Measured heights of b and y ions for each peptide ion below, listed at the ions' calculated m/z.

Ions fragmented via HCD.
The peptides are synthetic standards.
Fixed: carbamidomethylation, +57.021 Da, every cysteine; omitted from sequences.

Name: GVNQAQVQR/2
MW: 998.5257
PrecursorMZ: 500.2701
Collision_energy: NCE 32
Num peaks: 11
157.097 16 b2
175.119 21 y1
271.140 13 b3
303.178 21 y2
399.199 3 b4
402.246 34 y3
470.236 3 b5
530.305 57 y4
601.342 100 y5
729.400 35 y6
843.443 44 y7

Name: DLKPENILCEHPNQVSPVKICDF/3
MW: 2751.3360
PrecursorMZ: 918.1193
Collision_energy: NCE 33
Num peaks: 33
166.086 21 y1
229.118 26 b2
281.113 20 y2
439.726 2 y7^2
441.144 100 y3
483.242 3 y8^2
554.228 20 y4
583.309 9 b5
653.827 2 y11^2
675.330 10 b11^2
682.323 85 y5
697.352 8 b6
702.353 14 y12^2
770.882 3 y13^2
780.877 10 b13^2
781.391 15 y6
810.436 10 b7
835.404 3 y14^2
844.907 11 b14^2
878.444 45 y7
894.441 6 b15^2
915.419 6 y15^2
937.957 5 b16^2
965.476 50 y8
971.961 7 y16^2
986.483 7 b17^2
1028.503 6 y17^2
1036.017 8 b18^2
1064.544 6 y9
1085.525 6 y18^2
1100.065 3 b19^2
1212.593 3 b10
1262.620 3 y21^2

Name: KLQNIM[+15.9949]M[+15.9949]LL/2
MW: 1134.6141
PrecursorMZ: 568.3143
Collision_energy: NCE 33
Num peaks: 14
132.102 11 y1
242.186 5 b2
245.186 14 y2
299.190 24 b5^2
370.245 15 b3
372.707 100 b6^2
392.221 7 y3
446.225 17 b7^2
484.288 12 b4
539.257 9 y4
597.372 54 b5
744.407 57 b6
891.443 37 b7
1004.527 7 b8

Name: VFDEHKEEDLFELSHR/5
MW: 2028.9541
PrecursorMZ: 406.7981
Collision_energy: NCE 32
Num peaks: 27
156.593 9 y2^2
175.119 49 y1
200.109 10 y3^2
247.144 3 b2
256.651 8 y4^2
263.473 1 y6^3
312.178 35 y2
321.172 3 y5^2
362.171 2 b3
394.706 10 y6^2
399.210 100 y3
451.248 1 y7^2
507.730 1 b8^2
508.762 1 y8^2
512.294 75 y4
513.923 1 y12^3
565.243 3 b9^2
595.280 1 y14^3
628.273 1 b5
641.337 50 y5
701.852 2 y11^2
788.405 17 y6
901.489 1 y7
1016.516 1 y8
1129.480 1 b9
1242.564 1 b10
1274.601 1 y10

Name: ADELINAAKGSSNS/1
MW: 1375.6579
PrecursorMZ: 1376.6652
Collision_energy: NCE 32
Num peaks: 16
187.071 20 b2
316.114 86 b3
429.198 86 b4
451.178 4 y5
542.282 26 b5
579.273 100 y6
650.310 52 y7
656.325 8 b6
721.348 28 y8
727.362 46 b7
798.399 12 b8
835.390 30 y9
948.474 11 y10
983.516 21 b10
1070.548 7 b11
1271.623 6 b13

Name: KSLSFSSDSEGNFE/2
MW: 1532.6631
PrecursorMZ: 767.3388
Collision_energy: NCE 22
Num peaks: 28
148.060 16 y1
216.134 3 b2
295.129 96 y2
329.218 11 b3
409.172 7 y3
416.250 11 b4
466.193 12 y4
470.225 1 b9^2
534.746 3 b10^2
563.319 26 b5
595.236 6 y5
620.278 40 b12^2
650.351 13 b6
682.268 6 y6
693.812 100 b13^2
737.383 7 b7
797.295 3 y7
852.410 13 b8
884.327 5 y8
939.442 9 b9
971.359 9 y9
1068.484 24 b10
1118.427 3 y10
1125.506 13 b11
1205.459 4 y11
1239.549 55 b12
1318.543 1 y12
1386.617 5 b13

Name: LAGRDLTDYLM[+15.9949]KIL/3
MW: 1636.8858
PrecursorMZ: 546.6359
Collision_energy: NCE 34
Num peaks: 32
132.102 36 y1
185.128 28 b2
187.144 1 y3^2
245.186 11 y2
257.143 6 b5^2
313.685 2 b6^2
317.204 10 y5^2
364.208 3 b7^2
373.281 33 y3
398.251 4 b4
398.736 6 y6^2
421.722 15 b8^2
456.249 1 y7^2
503.254 10 b9^2
513.278 25 b5
520.316 35 y4
559.796 3 b10^2
626.362 24 b6
633.400 22 y5
697.361 19 b12^2
727.390 21 y12^2
727.410 21 b7
753.903 11 b13^2
762.908 14 y13^2
796.464 8 y6
842.437 100 b8
911.491 5 y7
1005.500 47 b9
1012.538 1 y8
1118.584 13 b10
1265.620 12 b11
1393.714 1 b12

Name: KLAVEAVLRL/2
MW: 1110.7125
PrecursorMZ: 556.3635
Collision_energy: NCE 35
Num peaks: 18
132.102 7 y1
242.186 11 b2
271.171 3 b5^2
288.203 4 y2
313.223 8 b3
356.224 1 b7^2
401.287 4 y3
412.292 6 b4
490.816 3 b9^2
541.334 2 b5
571.393 23 y5
612.372 1 b6
700.435 37 y6
711.440 2 b7
799.504 31 y7
824.524 1 b8
870.541 100 y8
983.625 43 y9

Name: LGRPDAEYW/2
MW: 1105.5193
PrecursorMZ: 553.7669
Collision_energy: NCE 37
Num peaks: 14
171.113 1 b2
205.097 48 y1
270.150 1 b5^2
305.669 1 b6^2
327.214 19 b3
368.160 15 y2
370.190 2 b7^2
424.267 1 b4
539.294 37 b5
610.331 19 b6
739.373 100 b7
902.437 20 b8
936.421 1 y7
993.442 1 y8

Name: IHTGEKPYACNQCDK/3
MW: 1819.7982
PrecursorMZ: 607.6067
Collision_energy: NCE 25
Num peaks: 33
147.113 3 y1
251.150 56 b2
262.140 2 y2
333.682 1 b6^2
352.198 7 b3
382.208 1 b7^2
409.219 1 b4
412.655 1 y6^2
422.170 2 y3
448.173 1 y7^2
463.740 2 b8^2
499.259 1 b9^2
538.262 1 b5
550.229 1 y4
578.232 8 y9^2
579.274 1 b10^2
636.296 1 b11^2
642.279 4 y10^2
664.272 3 y5
666.357 2 b6
700.325 1 b12^2
706.800 1 y11^2
735.311 16 y12^2
780.340 1 b13^2
785.835 100 y13^2
824.303 4 y6
837.854 2 b14^2
854.364 3 y14^2
895.340 5 y7
926.473 1 b8
997.510 1 b9
1058.403 1 y8
1155.456 8 y9

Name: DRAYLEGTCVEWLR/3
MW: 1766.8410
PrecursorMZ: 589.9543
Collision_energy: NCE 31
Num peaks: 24
175.119 31 y1
288.203 18 y2
310.164 2 b5^2
343.172 3 b3
351.700 2 y5^2
374.685 4 b6^2
403.196 4 b7^2
431.716 12 y6^2
453.719 11 b8^2
474.282 44 y3
482.239 3 y7^2
506.236 30 b4
533.735 2 b9^2
603.325 100 y4
619.320 42 b5
702.393 63 y5
748.362 41 b6
805.384 28 b7
862.424 49 y6
906.432 16 b8
963.472 4 y7
1020.493 10 y8
1066.462 9 b9
1294.573 3 b11